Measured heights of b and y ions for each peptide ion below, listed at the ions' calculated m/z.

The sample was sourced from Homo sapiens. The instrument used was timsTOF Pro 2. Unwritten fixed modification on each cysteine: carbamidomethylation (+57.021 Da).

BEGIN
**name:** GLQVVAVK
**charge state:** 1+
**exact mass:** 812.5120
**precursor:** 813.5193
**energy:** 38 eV
m/z	INTENSITY	Ion
299.171	0.448	b(3)
317.218	0.716	y(3)
398.240	1.000	b(4)
416.287	0.575	y(4)
497.308	0.724	b(5)
515.355	0.627	y(5)
568.345	0.672	b(6)
643.414	0.657	y(6)
667.414	0.492	b(7)
END

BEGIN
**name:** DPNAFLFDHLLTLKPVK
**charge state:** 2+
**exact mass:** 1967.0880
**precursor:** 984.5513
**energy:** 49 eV
m/z	INTENSITY	Ion
327.130	0.506	b(3)
343.234	1.000	y(3)
398.167	0.669	b(4)
471.329	0.766	y(4)
545.235	0.520	b(5)
584.413	0.610	y(5)
658.320	0.740	b(6)
685.461	0.604	y(6)
798.545	0.584	y(7)
805.388	0.292	b(7)
911.629	0.903	y(8)
920.415	0.292	b(8)
1048.688	0.305	y(9)
1057.474	0.721	b(9)
1163.715	0.065	y(10)
1170.558	0.682	b(10)
1283.642	0.487	b(11)
1310.783	0.455	y(11)
1384.690	0.084	b(12)
1423.867	0.455	y(12)
1497.774	0.260	b(13)
END

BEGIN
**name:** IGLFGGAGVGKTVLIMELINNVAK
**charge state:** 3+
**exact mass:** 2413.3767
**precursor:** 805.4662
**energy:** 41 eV
m/z	INTENSITY	Ion
284.197	0.865	b(3)
431.261	0.413	y(4)
488.287	0.581	b(5)
545.304	0.471	y(5)
545.308	0.522	b(6)
579.338	0.755	b(13)(2+)
616.345	0.574	b(7)
629.365	1.000	y(11)(2+)
635.880	0.568	b(14)(2+)
658.388	0.645	y(6)
673.367	0.284	b(8)
692.422	0.555	b(15)(2+)
771.472	0.465	y(7)
772.435	0.400	b(9)
821.982	0.568	y(15)(2+)
822.463	0.581	b(17)(2+)
829.457	0.335	b(10)
879.005	0.516	b(18)(2+)
900.027	0.490	y(17)(2+)
900.515	0.348	y(8)
935.545	0.871	y(18)(2+)
935.547	0.574	b(19)(2+)
957.552	0.142	b(11)
964.056	0.361	y(19)(2+)
992.567	0.355	y(20)(2+)
992.569	0.510	b(20)(2+)
1031.555	0.284	y(9)
1058.599	0.200	b(12)
1066.101	0.484	y(21)(2+)
1144.639	0.394	y(10)
1151.154	0.536	y(23)(2+)
1157.668	0.529	b(13)
1257.724	0.400	y(11)
1270.752	0.065	b(14)
1457.840	0.510	y(13)
END

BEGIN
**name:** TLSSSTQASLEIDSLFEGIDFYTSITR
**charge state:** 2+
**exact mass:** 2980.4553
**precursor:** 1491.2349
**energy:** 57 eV
m/z	INTENSITY	Ion
276.167	1.000	y(2)
389.251	0.664	y(3)
476.283	0.602	y(4)
577.283	0.292	b(6)
577.330	0.620	y(5)
705.341	0.425	b(7)
740.394	0.982	y(6)
776.378	0.743	b(8)
863.411	0.814	b(9)
887.462	0.699	y(7)
976.495	0.708	b(10)
1002.489	0.558	y(8)
1105.537	0.522	b(11)
1115.573	0.442	y(9)
1172.595	0.327	y(10)
1218.621	0.646	b(12)
1301.637	0.381	y(11)
1333.648	0.363	b(13)
1561.790	0.080	y(13)
END

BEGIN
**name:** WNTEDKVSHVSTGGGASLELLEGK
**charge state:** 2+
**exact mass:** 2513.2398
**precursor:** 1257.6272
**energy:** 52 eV
m/z	INTENSITY	Ion
446.261	0.881	y(4)
646.247	0.921	b(5)
688.388	0.579	y(6)
873.410	0.553	b(7)
959.541	0.960	y(9)
1097.501	1.000	b(9)
1130.605	0.658	y(12)
1196.569	0.474	b(10)
1417.753	0.710	y(15)
END